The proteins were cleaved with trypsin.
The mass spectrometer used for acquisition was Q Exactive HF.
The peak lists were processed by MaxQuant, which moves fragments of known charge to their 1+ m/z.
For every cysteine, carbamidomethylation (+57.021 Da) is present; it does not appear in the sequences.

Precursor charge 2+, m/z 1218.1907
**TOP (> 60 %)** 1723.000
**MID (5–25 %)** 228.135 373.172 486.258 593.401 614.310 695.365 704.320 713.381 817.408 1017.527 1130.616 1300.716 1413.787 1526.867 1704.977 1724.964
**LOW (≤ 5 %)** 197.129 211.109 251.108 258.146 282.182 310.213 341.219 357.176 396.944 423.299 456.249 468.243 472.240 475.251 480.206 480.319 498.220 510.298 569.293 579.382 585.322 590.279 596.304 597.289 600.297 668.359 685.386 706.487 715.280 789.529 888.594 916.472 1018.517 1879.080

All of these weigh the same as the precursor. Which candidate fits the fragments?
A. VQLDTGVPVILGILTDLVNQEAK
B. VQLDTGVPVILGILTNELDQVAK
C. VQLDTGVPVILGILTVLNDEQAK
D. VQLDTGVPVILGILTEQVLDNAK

Answer: C

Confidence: 0.99
Peak assignments: int. VP = 197.13, b2-NH3 = 211.11, b2 = 228.14, int. TGV = 258.15, int. PVI = 310.21, b3 = 341.22, int. QLD = 357.18, int. DTGV = 373.17, int. PVIL = 423.30, b4 = 456.25, y4 = 475.25, int. PVILG = 480.32, y5 = 590.28, int. PVILGI = 593.40, b6-H2O = 596.30, b6-NH3 = 597.29, b6 = 614.31, a7 = 685.39, b7-H2O = 695.37, y6 = 704.32, b7 = 713.38, y7 = 817.41, y8 = 916.47, y9 = 1017.53, y10 = 1130.62, y12 = 1300.72, y13 = 1413.79, y14 = 1526.87, y16-H2O = 1704.98, y16 = 1723.00, y18 = 1879.08